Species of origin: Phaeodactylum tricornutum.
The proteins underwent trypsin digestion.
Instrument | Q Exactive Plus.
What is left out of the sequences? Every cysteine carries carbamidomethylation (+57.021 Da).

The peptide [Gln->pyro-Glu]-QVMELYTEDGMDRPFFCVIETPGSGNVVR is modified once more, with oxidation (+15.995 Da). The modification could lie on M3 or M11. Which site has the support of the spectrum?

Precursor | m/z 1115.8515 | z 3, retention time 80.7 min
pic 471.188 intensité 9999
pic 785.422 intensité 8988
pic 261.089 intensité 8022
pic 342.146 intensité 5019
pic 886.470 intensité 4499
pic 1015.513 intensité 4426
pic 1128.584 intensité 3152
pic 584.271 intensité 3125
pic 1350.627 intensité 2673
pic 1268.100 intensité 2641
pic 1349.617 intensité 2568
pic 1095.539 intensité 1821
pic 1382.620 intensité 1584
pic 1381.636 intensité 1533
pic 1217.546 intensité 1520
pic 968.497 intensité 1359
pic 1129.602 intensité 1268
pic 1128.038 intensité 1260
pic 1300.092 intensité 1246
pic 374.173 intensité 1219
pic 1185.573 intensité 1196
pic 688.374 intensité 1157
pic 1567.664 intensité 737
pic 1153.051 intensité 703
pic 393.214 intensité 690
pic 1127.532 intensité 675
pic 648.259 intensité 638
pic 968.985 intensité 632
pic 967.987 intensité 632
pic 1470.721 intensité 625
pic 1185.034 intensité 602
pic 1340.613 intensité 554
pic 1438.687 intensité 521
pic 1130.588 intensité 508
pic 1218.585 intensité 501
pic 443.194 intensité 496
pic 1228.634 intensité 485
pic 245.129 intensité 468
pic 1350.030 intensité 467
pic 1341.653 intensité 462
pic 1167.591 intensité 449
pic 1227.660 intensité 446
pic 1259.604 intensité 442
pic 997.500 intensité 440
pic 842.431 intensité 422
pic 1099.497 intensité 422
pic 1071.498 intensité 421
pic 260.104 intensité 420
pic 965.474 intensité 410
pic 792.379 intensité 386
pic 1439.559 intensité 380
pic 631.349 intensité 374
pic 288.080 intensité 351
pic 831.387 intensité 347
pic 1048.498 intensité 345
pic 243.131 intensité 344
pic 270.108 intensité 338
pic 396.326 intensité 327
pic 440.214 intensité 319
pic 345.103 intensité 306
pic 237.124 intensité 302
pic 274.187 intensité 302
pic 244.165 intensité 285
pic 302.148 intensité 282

It is on M11, making the peptide [Gln->pyro-Glu]-QVMELYTEDGM[Oxidation]DRPFFCVIETPGSGNVVR. ion(s): b3+ at 342.146, b4+ at 471.188 and b5+ at 584.271 | fits: M11 | does not fit: M3.

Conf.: very high, 99%
What each peak is: 243.131: int. EL | 245.129: int. PF | 260.104: int. CV | 261.089: int. ME | 274.187: y2+ | 342.146: b3+ | 374.173: int. MEL | 393.214: y8++ | 443.194: a4+ | 471.188: b4+ | 584.271: b5+ | 631.349: y6+ | 688.374: y7+ | 785.422: y8+ | 886.470: y9+ | 967.987: y17++ | 997.500: y10-H2O+ | 1015.513: y10+ | 1095.539: y20-CH4SO++ | 1127.532: y20++ | 1128.038: y20++ isotope | 1128.584: y11+ | 1153.051: y21-CH4SO++ | 1185.034: y21++ | 1227.660: y12+ | 1268.100: y23-CH4SO++ | 1300.092: y23++ | 1349.617: y24-CH4SO++ | 1381.636: y24++